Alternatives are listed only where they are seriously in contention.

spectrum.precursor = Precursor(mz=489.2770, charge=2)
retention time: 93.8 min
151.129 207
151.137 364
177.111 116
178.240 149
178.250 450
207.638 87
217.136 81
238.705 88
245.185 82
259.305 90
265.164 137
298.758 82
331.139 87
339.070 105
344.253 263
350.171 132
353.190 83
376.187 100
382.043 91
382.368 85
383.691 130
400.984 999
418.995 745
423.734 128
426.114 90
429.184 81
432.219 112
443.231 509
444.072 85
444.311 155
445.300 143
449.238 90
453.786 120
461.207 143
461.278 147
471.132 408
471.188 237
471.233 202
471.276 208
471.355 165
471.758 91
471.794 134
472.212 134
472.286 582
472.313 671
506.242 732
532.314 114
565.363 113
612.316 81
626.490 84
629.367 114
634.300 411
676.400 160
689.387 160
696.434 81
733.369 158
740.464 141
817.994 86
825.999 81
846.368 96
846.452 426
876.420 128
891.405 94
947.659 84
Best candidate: GMIGFQVLL
Est. probability: 0.99
PTMs: none; Chemical formula: C46H76N10O11S; Precursor error: -2.2 ppm; Cleavages seen: 5 of 8; Neutral mass: 976.539 Da
Peak assignments:
151.129 207 <n/a>
151.137 364 <n/a>
177.111 116 <n/a>
178.240 149 <n/a>
178.250 450 <n/a>
207.638 87 <n/a>
217.136 81 <n/a>
238.705 88 <n/a>
245.185 82 <y2>
259.305 90 <n/a>
265.164 137 <n/a>
298.758 82 <n/a>
331.139 87 <n/a>
339.070 105 <n/a>
344.253 263 <y3>
350.171 132 <n/a>
353.190 83 <n/a>
376.187 100 <n/a>
382.043 91 <n/a>
382.368 85 <n/a>
383.691 130 <n/a>
400.984 999 <n/a>
418.995 745 <n/a>
423.734 128 <n/a>
426.114 90 <n/a>
429.184 81 <n/a>
432.219 112 <n/a>
443.231 509 <n/a>
444.072 85 <n/a>
444.311 155 <n/a>
445.300 143 <n/a>
449.238 90 <n/a>
453.786 120 <n/a>
461.207 143 <n/a>
461.278 147 <n/a>
471.132 408 <n/a>
471.188 237 <n/a>
471.233 202 <n/a>
471.276 208 <n/a>
471.355 165 <n/a>
471.758 91 <n/a>
471.794 134 <n/a>
472.212 134 <n/a>
472.286 582 <n/a>
472.313 671 <y4>
506.242 732 <b5>
532.314 114 <n/a>
565.363 113 <n/a>
612.316 81 <n/a>
626.490 84 <n/a>
629.367 114 <n/a>
634.300 411 <b6>
676.400 160 <y6>
689.387 160 <n/a>
696.434 81 <n/a>
733.369 158 <b7>
740.464 141 <n/a>
817.994 86 <n/a>
825.999 81 <n/a>
846.368 96 <n/a>
846.452 426 <b8>
876.420 128 <n/a>
891.405 94 <n/a>
947.659 84 <n/a>

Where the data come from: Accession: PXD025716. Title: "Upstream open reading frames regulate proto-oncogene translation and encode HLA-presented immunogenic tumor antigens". Sampled organism(s): Homo sapiens. Digestion enzyme: none used. How were the ions fragmented? By CID.